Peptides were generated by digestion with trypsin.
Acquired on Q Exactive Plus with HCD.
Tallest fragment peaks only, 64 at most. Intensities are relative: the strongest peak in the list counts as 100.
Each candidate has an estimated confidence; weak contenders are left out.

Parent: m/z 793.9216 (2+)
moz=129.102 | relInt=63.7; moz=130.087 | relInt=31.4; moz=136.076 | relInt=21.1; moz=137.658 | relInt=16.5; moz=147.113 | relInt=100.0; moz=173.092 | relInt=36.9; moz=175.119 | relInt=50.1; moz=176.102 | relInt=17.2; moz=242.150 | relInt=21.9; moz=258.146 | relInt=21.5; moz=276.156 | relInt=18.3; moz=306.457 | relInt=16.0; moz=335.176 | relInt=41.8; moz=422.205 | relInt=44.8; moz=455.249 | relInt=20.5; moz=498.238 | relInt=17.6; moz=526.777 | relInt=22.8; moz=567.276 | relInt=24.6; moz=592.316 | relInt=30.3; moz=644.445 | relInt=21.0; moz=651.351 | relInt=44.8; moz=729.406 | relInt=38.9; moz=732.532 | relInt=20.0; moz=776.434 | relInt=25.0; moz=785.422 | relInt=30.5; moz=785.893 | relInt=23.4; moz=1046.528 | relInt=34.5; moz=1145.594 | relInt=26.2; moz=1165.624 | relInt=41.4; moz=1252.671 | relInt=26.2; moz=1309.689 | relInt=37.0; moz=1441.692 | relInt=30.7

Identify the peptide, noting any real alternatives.
VADRPVTQQGLSGMK [0.99]

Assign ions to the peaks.
* 129.102 = y(1)-H2O
* 130.087 = y(1)-NH3
* 147.113 = y(1)
* 258.146 = a(3)
* 335.176 = y(3)
* 422.205 = y(4)
* 526.777 = b(10)^2
* 592.316 = y(6)
* 651.351 = y(12)^2
* 1145.594 = y(11)
* 1165.624 = b(11)
* 1252.671 = b(12)
* 1309.689 = b(13)

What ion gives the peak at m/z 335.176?
For m/z 335.176, the assignment is y(3): the last 3 residues (GMK), charge 1+.

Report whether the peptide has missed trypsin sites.
Zero.

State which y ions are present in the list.
y1, y3, y4, y6, y11 and y12.

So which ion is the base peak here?
Peak at m/z 147.113, assigned y(1): the last residue (K), charge 1+.